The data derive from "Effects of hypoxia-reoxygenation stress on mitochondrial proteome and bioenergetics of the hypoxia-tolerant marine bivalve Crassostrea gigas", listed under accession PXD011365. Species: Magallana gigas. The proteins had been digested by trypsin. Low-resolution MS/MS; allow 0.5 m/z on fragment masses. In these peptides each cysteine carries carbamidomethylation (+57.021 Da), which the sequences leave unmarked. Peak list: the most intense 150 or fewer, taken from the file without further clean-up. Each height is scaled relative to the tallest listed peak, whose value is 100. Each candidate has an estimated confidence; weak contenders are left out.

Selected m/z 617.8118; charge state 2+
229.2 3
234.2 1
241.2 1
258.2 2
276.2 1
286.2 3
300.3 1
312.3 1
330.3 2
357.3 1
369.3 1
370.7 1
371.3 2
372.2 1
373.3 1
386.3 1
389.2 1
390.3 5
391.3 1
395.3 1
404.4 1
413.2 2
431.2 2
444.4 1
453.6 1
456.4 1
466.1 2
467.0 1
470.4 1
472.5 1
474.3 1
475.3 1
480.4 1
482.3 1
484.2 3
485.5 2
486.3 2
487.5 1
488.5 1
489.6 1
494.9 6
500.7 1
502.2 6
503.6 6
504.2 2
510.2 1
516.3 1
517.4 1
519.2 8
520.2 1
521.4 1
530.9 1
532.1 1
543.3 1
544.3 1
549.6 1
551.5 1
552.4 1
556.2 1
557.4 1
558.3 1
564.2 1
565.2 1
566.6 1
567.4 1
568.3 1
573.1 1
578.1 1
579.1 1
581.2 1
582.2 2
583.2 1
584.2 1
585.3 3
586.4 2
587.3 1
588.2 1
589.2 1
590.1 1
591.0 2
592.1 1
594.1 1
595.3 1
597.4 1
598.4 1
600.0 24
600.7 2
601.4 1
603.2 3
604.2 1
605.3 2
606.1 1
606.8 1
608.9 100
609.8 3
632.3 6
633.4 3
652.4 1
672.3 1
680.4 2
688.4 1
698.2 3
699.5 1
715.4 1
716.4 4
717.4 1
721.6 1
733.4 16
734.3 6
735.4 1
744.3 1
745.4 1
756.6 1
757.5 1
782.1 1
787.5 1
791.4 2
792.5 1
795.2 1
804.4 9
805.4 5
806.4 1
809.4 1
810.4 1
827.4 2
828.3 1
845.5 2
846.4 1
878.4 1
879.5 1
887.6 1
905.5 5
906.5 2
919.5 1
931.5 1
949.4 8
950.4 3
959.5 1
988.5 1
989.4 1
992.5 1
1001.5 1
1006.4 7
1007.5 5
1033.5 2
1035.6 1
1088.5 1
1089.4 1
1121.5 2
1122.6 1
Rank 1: IDTTATLENEK, near certain, 99%
Modified residues: none; Chemical formula: C51H87N13O22; Mass error: +0.2 ppm; Explained intensity: 55%; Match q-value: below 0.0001; Precursor neutral mass: 1233.609 Da
Ion assignments: prec-H2O²⁺ at 608.9; y6 at 733.4; y7 at 804.4; y4 at 519.2; y9 at 1006.4; y6 isotope at 734.3; y5 at 632.3; y8 at 905.5; y9 isotope at 1007.5; y3 at 390.3; y7 isotope at 805.4; b7 at 716.4; b6 at 603.2; b5-H2O at 484.2; y5 isotope at 633.4; b6-H2O at 585.3; b2 at 229.2; b8 at 845.5; y2-H2O at 258.2; b4-H2O at 413.2; b8-H2O at 827.4; y8 isotope at 906.5; b7 isotope at 717.4; y4 isotope at 520.2; b8-H2O isotope at 828.3; b6 isotope at 604.2; y3 isotope at 391.3; b8 isotope at 846.4